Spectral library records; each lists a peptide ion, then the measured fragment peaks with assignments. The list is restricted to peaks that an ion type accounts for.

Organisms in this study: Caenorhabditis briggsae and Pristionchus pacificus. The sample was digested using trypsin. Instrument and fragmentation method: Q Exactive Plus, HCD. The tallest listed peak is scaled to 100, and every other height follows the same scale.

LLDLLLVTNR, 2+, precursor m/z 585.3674
86.10	100	imm. L/I
175.12	17	y1+
199.18	69	a2+
201.12	9	internal VT
227.18	34	b2+
229.12	6	internal LD
289.16	6	y2+
340.26	3	internal LLL
342.20	73	b3+
390.21	20	y3+
427.29	10	a4+
455.29	27	b4+
489.28	34	y4+
540.38	6	a5+
568.37	11	b5+
602.36	65	y5+
715.45	42	y6+
828.53	19	y7+
943.56	67	y8+
1056.63	5	y9+
Assignment confidence: 99%

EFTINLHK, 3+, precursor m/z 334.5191
74.06	40	y1++
84.05	46	imm. E-H2O
84.08	15	imm. K-NH3
86.10	70	imm. L/I
87.06	6	imm. N
102.06	11	a1+
110.07	18	imm. H
120.08	94	imm. F
129.10	6	y1-H2O+
130.09	7	y1-NH3+
147.11	11	y1+
187.14	100	internal TI-CO
215.14	14	internal TI
247.64	6	y4-NH3++
249.12	13	a2+
251.15	5	internal LH
256.15	14	y4++
259.11	11	b2-H2O+
266.16	8	y2-H2O+
284.17	22	y2+
291.50	4	y7+++
304.18	3	y5-NH3++
312.70	26	y5++
354.21	6	y6-H2O++
360.16	5	b3-H2O+
363.22	38	y6++
365.19	8	internal NLH
397.26	10	y3+
427.75	3	y7-H2O++
436.75	4	y7++
493.29	4	y4-H2O+
494.27	9	y4-NH3+
511.30	49	y4+
624.38	8	y5+
725.43	3	y6+
Assignment confidence: 99%

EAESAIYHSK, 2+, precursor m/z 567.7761
84.05	17	imm. E-H2O
84.08	19	imm. K-NH3
86.10	20	imm. L/I
102.06	72	a1+
110.07	19	imm. H
129.10	20	y1-H2O+
136.08	7	imm. Y
147.11	25	y1+
159.08	8	internal SA
173.09	69	a2+
183.08	80	b2-H2O+
189.09	7	internal ES-CO
199.07	10	internal ES-H2O
201.09	66	b2+
217.08	11	internal ES
234.14	37	y2+
301.13	16	internal YH
312.12	32	b3-H2O+
330.13	16	b3+
353.19	9	y3-H2O+
371.20	43	y3+
394.21	6	y7-H2O++
399.15	20	b4-H2O+
403.22	23	y7++
458.73	29	y8-H2O++
467.74	9	y8++
470.19	19	b5-H2O+
485.25	6	internal AIYH
488.20	7	b5+
503.26	8	y9++
516.26	9	y4-H2O+
534.27	84	y4+
558.77	100	p-H2O++
583.27	9	b6-H2O+
647.35	66	y5+
718.39	54	y6+
805.42	87	y7+
916.45	11	y8-H2O+
934.46	47	y8+
Assignment confidence: 99%

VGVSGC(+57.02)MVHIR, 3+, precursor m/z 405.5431
86.10	71	imm. L/I
104.05	6	imm. M
110.07	9	imm. H
117.07	4	internal SG-CO
129.10	100	a2+
133.04	19	imm. C(cam)
145.06	5	internal SG
157.10	77	b2+
159.11	9	internal VS-CO
169.10	5	internal VS-H2O
175.12	31	y1+
187.11	8	internal VS
218.06	8	internal GC(+57.02)
226.12	3	internal GVS-H2O
244.13	9	internal GVS
256.17	5	b3+
288.20	21	y2+
305.09	21	internal SGC(+57.02)
399.69	4	y6-NH3++
408.20	20	y6++
425.26	43	y3+
436.13	4	internal SGC(+57.02)M
436.72	28	y7++
471.23	6	y8-H2O++
480.23	90	y8++
524.33	26	y4+
529.77	12	y9++
558.28	24	y10++
655.37	36	y5+
815.40	14	y6+
872.43	19	y7+
941.45	4	y8-H2O+
959.46	43	y8+
Assignment confidence: 99%